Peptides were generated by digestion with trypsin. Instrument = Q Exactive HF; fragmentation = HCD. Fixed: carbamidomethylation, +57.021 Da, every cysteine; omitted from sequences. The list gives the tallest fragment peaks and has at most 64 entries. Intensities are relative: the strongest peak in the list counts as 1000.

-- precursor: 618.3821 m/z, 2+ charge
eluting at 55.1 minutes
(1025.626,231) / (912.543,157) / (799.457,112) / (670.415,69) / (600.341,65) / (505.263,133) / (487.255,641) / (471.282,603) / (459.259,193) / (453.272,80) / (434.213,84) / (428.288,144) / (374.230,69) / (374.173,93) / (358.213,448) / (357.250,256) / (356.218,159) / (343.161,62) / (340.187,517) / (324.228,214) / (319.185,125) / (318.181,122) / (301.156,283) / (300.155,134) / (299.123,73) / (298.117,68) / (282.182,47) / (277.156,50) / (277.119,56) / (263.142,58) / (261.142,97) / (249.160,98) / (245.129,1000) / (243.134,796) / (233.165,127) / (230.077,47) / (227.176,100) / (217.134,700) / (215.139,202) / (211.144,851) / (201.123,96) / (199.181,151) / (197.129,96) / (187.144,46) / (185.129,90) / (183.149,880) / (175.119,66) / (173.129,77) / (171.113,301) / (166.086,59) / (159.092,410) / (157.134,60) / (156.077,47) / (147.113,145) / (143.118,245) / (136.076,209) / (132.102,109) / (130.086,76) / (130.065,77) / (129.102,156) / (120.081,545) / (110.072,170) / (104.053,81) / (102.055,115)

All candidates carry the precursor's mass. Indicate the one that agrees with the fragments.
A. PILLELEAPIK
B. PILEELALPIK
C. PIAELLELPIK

Choice A, PILLELEAPIK.

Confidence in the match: 0.99
Peak annotations:
a2+ 183.149
b2+ 211.144
y3+ 357.250
y9+ 1025.626
b3+ 324.228
internal LLE 356.218
y8+ 912.543
y1-H2O+ 129.102
y1+ 147.113
y4+ 428.288
Imm-E 102.055
y7+ 799.457
y1-NH3+ 130.086
y6+ 670.415
internal API 282.182